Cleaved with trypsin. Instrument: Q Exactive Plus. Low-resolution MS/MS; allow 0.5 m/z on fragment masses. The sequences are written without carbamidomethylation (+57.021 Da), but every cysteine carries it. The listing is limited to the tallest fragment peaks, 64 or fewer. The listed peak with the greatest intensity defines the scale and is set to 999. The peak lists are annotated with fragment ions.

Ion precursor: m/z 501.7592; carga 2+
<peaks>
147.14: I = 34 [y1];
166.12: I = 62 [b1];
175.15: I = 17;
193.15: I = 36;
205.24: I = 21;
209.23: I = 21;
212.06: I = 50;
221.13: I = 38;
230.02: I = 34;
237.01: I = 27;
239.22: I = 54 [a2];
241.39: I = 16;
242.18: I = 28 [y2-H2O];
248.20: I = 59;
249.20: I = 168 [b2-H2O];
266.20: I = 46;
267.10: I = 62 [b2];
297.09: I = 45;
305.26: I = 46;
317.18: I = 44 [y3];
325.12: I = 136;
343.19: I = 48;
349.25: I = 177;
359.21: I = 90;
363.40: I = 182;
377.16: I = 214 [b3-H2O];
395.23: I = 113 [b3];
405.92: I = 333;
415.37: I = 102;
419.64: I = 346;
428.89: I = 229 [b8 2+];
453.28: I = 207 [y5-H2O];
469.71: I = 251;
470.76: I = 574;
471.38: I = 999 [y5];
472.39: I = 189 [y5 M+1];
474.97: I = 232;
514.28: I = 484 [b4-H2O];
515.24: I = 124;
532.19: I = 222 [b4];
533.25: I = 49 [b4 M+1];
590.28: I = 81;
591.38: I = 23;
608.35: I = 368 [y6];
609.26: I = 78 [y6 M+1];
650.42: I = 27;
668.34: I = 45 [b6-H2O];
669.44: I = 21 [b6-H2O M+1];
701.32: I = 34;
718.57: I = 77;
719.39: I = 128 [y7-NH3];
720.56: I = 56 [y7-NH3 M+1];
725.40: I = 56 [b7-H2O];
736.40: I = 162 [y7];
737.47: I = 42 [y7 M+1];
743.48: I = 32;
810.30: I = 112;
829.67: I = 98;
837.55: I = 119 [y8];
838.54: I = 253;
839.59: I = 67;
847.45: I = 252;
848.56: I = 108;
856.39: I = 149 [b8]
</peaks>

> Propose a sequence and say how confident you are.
{"[Formyl]-HTQHPGGLK": "strong"}

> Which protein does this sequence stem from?
Large ribosomal subunit protein uL13 (rplM, P70974), residues 78 to 86.